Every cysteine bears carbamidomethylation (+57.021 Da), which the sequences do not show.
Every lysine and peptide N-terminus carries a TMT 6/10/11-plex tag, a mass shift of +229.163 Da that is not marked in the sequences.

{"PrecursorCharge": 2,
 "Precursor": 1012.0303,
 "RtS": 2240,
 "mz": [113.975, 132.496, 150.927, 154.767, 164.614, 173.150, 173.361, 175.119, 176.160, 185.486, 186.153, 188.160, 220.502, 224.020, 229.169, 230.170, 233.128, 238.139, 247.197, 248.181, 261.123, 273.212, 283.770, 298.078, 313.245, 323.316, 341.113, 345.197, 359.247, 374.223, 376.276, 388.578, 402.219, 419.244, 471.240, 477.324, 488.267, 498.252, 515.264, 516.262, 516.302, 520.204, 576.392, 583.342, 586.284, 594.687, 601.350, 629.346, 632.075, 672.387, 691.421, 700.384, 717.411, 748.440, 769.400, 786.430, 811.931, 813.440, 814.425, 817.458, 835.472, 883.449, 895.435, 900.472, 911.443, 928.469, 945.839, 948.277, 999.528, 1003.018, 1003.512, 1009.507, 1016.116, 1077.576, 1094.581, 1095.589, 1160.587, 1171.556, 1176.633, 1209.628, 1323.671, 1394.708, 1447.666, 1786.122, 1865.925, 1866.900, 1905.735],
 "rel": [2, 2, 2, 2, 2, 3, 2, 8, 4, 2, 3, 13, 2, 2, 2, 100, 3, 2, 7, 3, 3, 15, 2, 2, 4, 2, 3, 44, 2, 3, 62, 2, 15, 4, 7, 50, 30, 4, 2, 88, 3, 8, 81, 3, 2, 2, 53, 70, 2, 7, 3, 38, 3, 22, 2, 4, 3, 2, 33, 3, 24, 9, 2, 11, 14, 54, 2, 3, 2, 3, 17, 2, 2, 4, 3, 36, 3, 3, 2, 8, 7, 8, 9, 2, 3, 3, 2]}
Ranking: {"DGNLANNPYSGDVTK": 0.99}
Modifications: only the fixed ones; Precursor error: +1.8 ppm; Bond coverage: 13 of 14; Source protein: Ubiquitin-associated protein 2 (Ubap2, Q91VX2); Taxon: Mus musculus; Precursor neutral mass: 2022.046 Da
Marked peaks:
- 376.28: y1
- 477.32: y2
- 576.39: y3
- 691.42: y4
- 748.44: y5
- 835.47: y6
- 1095.59: y8
- 1209.63: y9
- 1323.67: y10
- 1394.71: y11
- 345.20: b1
- 402.22: b2
- 516.26: b3
- 629.35: b4
- 700.38: b5
- 814.43: b6
- 928.47: b7
- 1447.67: b12
- 359.25: y1-NH3
- 817.46: y6-H2O
- 1077.58: y8-H2O
- 498.25: b3-H2O
- 911.44: b7-NH3
- 1171.56: b9-NH3
- 374.22: a2
- 488.27: a3
- 601.35: a4
- 672.39: a5
- 786.43: a6
- 900.47: a7
- 1003.02: p-H2O 2+
- 1003.51: p-NH3 2+
- 233.13: internal-PY-CO
- 261.12: internal-PY
- 520.20: internal-PYSGD
- 230.17: whole tag

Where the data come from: Species: Mus musculus. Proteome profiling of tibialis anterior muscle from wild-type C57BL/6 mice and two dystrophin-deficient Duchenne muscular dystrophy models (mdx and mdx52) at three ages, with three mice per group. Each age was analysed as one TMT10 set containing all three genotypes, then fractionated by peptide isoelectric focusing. Experimental condition: strain: C57BL/6 background; material: tibialis anterior muscle; health: mixed: healthy and Duchenne muscular dystrophy models; time: 80 weeks of age; multiplexed genotypes: wild type, mdx, mdx52 (3 mice each); fraction: IEF fraction 20. Protease: trypsin. Instrument = Q Exactive; fragmentation = HCD.